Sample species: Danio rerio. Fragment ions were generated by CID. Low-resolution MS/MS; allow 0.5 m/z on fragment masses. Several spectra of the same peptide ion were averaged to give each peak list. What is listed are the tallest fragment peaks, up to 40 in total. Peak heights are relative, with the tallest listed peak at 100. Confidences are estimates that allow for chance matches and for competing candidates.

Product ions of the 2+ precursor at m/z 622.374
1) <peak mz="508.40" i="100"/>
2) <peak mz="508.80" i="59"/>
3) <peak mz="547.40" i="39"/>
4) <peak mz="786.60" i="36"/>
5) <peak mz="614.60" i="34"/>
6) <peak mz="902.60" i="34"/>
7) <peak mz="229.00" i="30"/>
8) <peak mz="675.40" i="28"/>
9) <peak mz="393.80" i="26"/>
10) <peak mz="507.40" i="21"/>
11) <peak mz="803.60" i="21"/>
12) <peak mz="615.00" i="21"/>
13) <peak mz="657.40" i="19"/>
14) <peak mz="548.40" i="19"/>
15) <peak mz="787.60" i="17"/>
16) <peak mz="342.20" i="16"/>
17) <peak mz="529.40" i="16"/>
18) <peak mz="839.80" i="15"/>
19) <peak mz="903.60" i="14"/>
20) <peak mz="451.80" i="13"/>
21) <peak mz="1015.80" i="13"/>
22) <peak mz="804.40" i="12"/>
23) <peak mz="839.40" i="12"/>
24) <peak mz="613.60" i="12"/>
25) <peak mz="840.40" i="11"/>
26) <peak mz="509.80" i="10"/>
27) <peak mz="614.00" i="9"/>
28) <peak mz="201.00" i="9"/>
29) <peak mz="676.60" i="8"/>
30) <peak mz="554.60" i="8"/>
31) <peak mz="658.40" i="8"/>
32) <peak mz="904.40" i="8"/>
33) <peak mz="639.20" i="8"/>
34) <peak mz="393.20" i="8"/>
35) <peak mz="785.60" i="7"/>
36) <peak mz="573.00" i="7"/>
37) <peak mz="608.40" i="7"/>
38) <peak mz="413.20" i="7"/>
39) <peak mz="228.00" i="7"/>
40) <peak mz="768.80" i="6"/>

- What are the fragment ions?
  547.40 → y5
675.40 → y6 +K
803.60 → y7 +Q
902.60 → y8 +V
451.80 → y8++
1015.80 → y9 +I
508.40 → y9++
573.00 → y10++ +E
229.00 → b2 +VE
342.20 → b3 +I
785.60 → y7-H2O
201.00 → a2
413.20 → a4
613.60 → precursor-H2O++
548.40 → y5 iso1
676.60 → y6 iso1
804.40 → y7 iso1
903.60 → y8 iso1

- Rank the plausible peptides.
  VEIVQKPFGVK
Reliability: near certain, 99%